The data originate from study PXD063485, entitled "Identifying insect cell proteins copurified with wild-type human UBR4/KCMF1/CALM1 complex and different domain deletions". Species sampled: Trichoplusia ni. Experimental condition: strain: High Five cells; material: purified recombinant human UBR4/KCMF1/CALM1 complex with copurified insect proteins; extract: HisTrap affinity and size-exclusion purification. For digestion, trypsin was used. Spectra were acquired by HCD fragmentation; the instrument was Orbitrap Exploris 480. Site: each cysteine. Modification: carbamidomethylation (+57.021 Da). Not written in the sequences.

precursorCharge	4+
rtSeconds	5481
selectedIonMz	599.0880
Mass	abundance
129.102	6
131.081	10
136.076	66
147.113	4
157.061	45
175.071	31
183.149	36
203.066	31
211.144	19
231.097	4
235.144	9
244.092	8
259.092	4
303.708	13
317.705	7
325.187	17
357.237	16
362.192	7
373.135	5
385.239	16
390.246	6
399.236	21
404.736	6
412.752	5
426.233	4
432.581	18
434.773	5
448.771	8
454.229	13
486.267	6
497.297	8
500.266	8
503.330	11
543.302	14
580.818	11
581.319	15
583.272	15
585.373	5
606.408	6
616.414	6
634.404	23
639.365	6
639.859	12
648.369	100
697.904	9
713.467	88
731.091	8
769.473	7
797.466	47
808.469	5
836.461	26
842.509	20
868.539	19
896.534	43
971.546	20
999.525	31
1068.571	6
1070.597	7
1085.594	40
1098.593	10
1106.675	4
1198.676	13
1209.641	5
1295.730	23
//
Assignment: SDPLRGPIYVPLNEEPLLRSK (0.99)
Calculated monoisotopic mass: 2392.3114 Da
Precursor error: +4.8 ppm
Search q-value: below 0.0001
Protein: GATOR complex protein DEPDC5 isoform X1 (LOC113504386, A0A7E5WNV1)
Residues: 1312-1332
Observed mass: 2392.323 Da
Order taken from the database: S1-D2, P3-P7, R19-S20
Peak labels:
y1: 147.113
y3: 390.246
y4: 503.330
y5: 616.414
y6: 713.467
y6++: 357.237
y7: 842.509
y8: 971.546
y9: 1085.594
y9++: 543.302
y10: 1198.676
y11: 1295.730
y11++: 648.369
y11+++: 432.581
y12++: 697.904
y19+++: 731.091
b2: 203.066
b7++: 362.192
b8: 836.461
b9: 999.525
b9++: 500.266
b10: 1098.593
y1-H2O: 129.102
y7-H2O++: 412.752
y9-NH3: 1068.571
y11-H2O++: 639.365
y11-NH3++: 639.859
a2: 175.071
a8: 808.469
a10: 1070.597
internal PL-CO: 183.149
internal PL: 211.144
internal EE-CO: 231.097
internal NE: 244.092
internal EE: 259.092
internal PLN: 325.187
internal NEE: 373.135
internal PLNE: 454.229
internal PLNEE: 583.272
internal PLRGPI: 634.404
imm Y: 136.076